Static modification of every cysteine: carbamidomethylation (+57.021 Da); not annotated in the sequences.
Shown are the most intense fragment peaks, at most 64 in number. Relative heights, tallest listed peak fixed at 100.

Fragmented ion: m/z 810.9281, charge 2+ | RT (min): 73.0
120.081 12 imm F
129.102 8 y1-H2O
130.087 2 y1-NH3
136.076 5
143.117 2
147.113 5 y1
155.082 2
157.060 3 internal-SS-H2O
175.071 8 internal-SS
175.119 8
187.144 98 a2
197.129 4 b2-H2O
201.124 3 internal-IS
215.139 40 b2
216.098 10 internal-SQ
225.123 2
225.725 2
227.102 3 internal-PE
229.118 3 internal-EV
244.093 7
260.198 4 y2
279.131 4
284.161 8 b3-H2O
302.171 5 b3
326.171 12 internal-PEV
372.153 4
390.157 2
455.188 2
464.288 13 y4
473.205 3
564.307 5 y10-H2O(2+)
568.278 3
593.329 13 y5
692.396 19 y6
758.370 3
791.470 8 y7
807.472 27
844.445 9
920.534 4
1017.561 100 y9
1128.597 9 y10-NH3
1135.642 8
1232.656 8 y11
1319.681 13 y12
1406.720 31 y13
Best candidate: TISSSQPEVVEGFLK
Confidence: 99%
Modifications: none; Share of listed intensity explained: 82%; Cleavages seen: 10 of 14; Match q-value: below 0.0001; Protein match: Uncharacterized protein (A0A3Q7HTM2)

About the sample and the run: The sample material stems from Solanum lycopersicum. The sample: strain: Micro-Tom; material: stamens from 10 mm floral buds. Enzyme used for proteolysis: trypsin. Spectra were acquired on Q Exactive.